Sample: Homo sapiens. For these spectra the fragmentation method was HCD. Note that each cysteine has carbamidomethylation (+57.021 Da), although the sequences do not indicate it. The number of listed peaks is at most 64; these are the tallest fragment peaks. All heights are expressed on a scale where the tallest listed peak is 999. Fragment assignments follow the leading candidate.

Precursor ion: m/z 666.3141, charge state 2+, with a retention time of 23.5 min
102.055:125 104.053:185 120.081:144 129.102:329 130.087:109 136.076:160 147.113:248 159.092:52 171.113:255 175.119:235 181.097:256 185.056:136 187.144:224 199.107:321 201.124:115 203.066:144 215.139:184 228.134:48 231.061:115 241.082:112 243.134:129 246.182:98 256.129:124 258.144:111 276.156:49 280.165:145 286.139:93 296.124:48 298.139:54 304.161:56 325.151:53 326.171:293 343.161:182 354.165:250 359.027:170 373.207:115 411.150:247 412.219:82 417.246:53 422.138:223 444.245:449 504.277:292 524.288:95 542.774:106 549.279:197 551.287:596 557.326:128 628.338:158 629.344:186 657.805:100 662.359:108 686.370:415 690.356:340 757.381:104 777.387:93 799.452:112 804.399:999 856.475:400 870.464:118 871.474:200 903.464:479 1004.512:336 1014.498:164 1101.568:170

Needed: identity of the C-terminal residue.
That is arginine (R).

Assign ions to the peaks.
804.399 = y6, 551.287 = y9++, 903.464 = y7, 690.356 = y5, 1004.512 = y8, 504.277 = y4, 411.150 = b4-H2O, 175.119 = y1, 1101.568 = y9, 203.066 = a2, 102.055 = immonium E, 231.061 = b2, 542.774 = y9-NH3++, 657.805 = precursor-NH3++, 412.219 = int(PTVN), 304.161 = y2, 417.246 = y3, 159.092 = immonium W

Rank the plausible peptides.
DDPTVNWSIER (confident)